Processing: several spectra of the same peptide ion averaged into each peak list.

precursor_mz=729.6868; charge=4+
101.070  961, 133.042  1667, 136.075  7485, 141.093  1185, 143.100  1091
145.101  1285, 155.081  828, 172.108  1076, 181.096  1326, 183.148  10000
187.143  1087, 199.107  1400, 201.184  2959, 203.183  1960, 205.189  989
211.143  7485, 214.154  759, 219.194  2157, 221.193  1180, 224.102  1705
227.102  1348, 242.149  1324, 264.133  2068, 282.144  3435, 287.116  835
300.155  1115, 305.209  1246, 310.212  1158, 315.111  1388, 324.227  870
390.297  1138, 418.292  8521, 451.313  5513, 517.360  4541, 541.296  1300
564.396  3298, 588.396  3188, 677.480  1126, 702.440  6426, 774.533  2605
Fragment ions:
  451.313 y1 +K(+304.21)
  564.396 y2 +L
  677.480 y3 +L
  774.533 y4 +P
  418.292 b1 +(+304.21)-L
  517.360 b2 +V
  588.396 b3 +A
  702.440 b4 +N
  390.297 a1
  155.081 int. PG
  181.096 int. PT-H2O
  183.148 int. LP-CO
  199.107 int. PT
  211.143 int. LP
  214.154 int. IQ-CO
  242.149 int. IQ
  282.144 int. PTT-H2O
  300.155 int. PTT
  310.212 int. PLV
  315.111 int. PGC(+57.02)
  324.227 int. LPL
  541.296 int. PTTIQ
  101.070 immonium Q
  133.042 immonium C(cam)
  136.075 immonium Y
  305.209 intact tag
ID: (+304.21)-LVANPGC(+57.02)YPTTIQLPLVPLLK(+304.21)
Probability: 0.90
Modifications: an iTRAQ 8-plex tag on the N-terminus, carbamidomethylation on C7 and an iTRAQ 8-plex tag on K21
Bond coverage: 8 of 20
From protein: Probable N-acetyl-gamma-glutamyl-phosphate reductase, chloroplastic (At2g19940, Q93Z70)
Protein positions: 199-219
Taxon: Arabidopsis thaliana
Order not shown by the fragments: P5-V17

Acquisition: The sample was obtained from Arabidopsis thaliana. Peptide fragmentation: HCD.